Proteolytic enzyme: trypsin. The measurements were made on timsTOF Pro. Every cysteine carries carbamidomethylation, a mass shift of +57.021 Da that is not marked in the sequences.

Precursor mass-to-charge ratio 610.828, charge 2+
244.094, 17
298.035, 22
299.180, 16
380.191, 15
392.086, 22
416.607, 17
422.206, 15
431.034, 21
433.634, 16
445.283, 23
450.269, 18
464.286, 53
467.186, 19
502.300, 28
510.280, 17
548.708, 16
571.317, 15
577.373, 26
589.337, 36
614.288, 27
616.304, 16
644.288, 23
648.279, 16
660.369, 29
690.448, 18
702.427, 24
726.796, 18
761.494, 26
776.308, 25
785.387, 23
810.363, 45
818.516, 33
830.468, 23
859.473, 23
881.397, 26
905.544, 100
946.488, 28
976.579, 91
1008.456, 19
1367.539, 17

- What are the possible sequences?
  1. DEASGALLFIGK (0.99)

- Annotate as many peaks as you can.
  internal ALLF at 445.283; y4 at 464.286; y5 at 577.373; b7 at 644.288; y6 at 690.448; y7 at 761.494; y8 at 818.516; y9 at 905.544; y10 at 976.579

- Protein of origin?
  Serpin domain-containing protein (GSONMT00060072001, A0A060WQ76, Oncorhynchus mykiss), residues 455 to 466 (shared; other genes: 3).